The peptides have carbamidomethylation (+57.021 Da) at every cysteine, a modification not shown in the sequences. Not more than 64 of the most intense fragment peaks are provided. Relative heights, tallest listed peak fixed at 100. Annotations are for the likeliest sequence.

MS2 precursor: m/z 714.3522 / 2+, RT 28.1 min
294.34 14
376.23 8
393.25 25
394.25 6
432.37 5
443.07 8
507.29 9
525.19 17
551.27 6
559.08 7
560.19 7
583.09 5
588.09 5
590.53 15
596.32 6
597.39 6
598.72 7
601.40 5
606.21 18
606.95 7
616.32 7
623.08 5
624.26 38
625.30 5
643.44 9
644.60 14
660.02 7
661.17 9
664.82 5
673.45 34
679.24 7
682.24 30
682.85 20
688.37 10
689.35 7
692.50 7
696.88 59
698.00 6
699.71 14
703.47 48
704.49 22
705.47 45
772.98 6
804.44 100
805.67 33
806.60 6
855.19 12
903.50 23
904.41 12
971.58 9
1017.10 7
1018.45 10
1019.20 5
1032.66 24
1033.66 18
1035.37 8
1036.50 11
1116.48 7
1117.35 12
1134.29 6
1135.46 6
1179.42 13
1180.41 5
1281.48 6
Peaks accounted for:
- 294.34: y2
- 393.25: y3
- 703.47: y6
- 804.44: y7
- 903.50: y8
- 1032.66: y9
- 590.53: y10^2+
- 525.19: b4
- 624.26: b5
- 1035.37: b9
- 1281.48: b11
- 376.23: y3-NH3
- 507.29: b4-H2O
- 606.21: b5-H2O
- 1018.45: b9-NH3
- 1116.48: b10-H2O
- 596.32: a5
- 705.47: precursor-H2O^2+
- 394.25: y3 M+1
- 625.30: b5 M+1
- 704.49: y6 M+1
- 904.41: y8 M+1
- 1033.66: y9 M+1
Peptide call: M[Oxidation]TM[Oxidation]EVTPNVVFK (99%)
Mods: oxidation on M1 and oxidation on M3
Formula: C62H102N14O20S2
Calculated monoisotopic mass: 1426.6836 Da
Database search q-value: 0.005
From protein: Aconitate hydratase (Tb10.61.2880, Q388J9)
Protein positions: 655-666
Observed mass: 1426.690 Da
Order taken from the database: M1-T2, P7-V9

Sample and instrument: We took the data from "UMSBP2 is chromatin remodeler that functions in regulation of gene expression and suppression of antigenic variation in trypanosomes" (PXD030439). Taxonomy: Trypanosoma brucei. Experimental condition: material: cell lysate; treatment: affinity pull-down with TbUMSBP2 bait; extract: high-salt eluate, SDS-PAGE gel band, tryptic digest. The protease used was trypsin. Fragmentation by CID; spectra measured on LTQ Orbitrap. Expect fragment mass errors of up to 0.5 m/z.